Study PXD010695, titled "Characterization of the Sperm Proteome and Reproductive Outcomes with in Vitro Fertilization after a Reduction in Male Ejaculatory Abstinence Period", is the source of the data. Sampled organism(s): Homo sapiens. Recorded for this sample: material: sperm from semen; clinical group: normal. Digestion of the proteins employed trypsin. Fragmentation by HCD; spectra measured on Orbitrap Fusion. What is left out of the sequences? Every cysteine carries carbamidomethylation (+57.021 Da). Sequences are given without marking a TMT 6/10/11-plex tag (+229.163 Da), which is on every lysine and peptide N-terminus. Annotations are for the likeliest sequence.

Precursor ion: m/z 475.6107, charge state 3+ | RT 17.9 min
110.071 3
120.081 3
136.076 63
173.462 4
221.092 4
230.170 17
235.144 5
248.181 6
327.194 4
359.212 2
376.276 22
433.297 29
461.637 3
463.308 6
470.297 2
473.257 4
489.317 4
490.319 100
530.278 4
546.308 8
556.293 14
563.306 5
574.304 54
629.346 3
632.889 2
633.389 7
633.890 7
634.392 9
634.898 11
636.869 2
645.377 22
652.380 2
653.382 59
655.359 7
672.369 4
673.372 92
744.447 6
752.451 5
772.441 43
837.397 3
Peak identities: 376.276 -> y1, 433.297 -> y2, 490.319 -> y3, 653.382 -> y4, 327.194 -> y4++, 752.451 -> y5, 359.212 -> b1, 473.257 -> b3, 574.304 -> b4, 673.372 -> b5, 772.441 -> b6, 556.293 -> b4-H2O, 655.359 -> b5-H2O, 546.308 -> a4, 645.377 -> a5, 744.447 -> a6, 221.092 -> int YG, 136.076 -> imm. Y, 230.170 -> tag ion
Peptide: EGGTVVYGGK (prob. 0.99)
PTMs: only the fixed ones
Monoisotopic mass: 1423.8077 Da
Precursor error: +1.8 ppm
Intensity explained: 85%
Cleavages seen: 8 of 9
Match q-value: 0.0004
Source protein: Alpha-aminoadipic semialdehyde dehydrogenase (ALDH7A1, P49419)
Position in protein: 391-400
Order not shown by the fragments: none